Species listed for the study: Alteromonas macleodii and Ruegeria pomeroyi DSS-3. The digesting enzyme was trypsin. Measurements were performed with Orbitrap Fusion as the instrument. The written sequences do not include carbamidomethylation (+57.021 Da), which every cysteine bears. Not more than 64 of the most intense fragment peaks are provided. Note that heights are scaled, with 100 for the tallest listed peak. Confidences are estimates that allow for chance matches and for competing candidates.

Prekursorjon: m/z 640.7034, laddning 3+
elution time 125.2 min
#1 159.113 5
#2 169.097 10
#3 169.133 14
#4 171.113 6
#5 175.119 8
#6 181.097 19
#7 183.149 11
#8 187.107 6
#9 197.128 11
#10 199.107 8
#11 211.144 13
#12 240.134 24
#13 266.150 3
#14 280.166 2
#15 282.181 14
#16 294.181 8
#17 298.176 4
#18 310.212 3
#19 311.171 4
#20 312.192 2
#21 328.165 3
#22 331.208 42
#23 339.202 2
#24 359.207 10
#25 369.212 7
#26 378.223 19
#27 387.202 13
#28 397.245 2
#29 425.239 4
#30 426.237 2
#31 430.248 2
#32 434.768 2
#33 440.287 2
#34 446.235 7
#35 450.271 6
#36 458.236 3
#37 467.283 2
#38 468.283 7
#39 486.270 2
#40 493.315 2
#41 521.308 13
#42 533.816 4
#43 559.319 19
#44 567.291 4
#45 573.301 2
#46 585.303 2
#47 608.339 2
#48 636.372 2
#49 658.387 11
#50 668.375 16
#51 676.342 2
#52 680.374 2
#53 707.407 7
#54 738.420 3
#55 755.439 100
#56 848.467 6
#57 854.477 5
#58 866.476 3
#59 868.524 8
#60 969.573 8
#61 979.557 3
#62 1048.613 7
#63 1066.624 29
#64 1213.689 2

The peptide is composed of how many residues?
19 residues.

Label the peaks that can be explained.
a2 at 159.113; b2-H2O at 169.097; int. PV-CO at 169.133; int. PT-CO at 171.113; y1 at 175.119; int. PT-H2O at 181.097; int. PL-CO at 183.149; b2 at 187.107; int. PV at 197.128; int. PT at 199.107; int. PL at 211.144; int. APA at 240.134; b3-H2O at 266.150; y5^2+ at 280.166; int. PLA at 282.181; int. PTL-H2O at 294.181; int. SPL at 298.176; int. LPV at 310.212; int. APAA at 311.171; int. PTL at 312.192; y3 at 331.208; int. SPLA at 369.212; y7^2+ at 378.223; int. PAAF at 387.202; b4 at 397.245; int. PVID at 425.239; y8^2+ at 434.768; a5 at 440.287; y4 at 446.235; b5-H2O at 450.271; b5 at 468.283; int. PLAPAA at 521.308; y10^2+ at 533.816; y5 at 559.319; int. PAAFPT at 585.303; b7 at 636.372; y6 at 658.387; b8 at 707.407; y7-NH3 at 738.420; y7 at 755.439; b9 at 854.477; y8 at 868.524; y9 at 969.573; y10-H2O at 1048.613; y10 at 1066.624; y11 at 1213.689

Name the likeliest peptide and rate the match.
1) VSPLAPAAFPTLPVIDGVR	near certain, 99%

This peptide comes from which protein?
Arginine biosynthesis bifunctional protein ArgJ (argJ, Q5LWL6, Ruegeria pomeroyi), residues 7 to 25.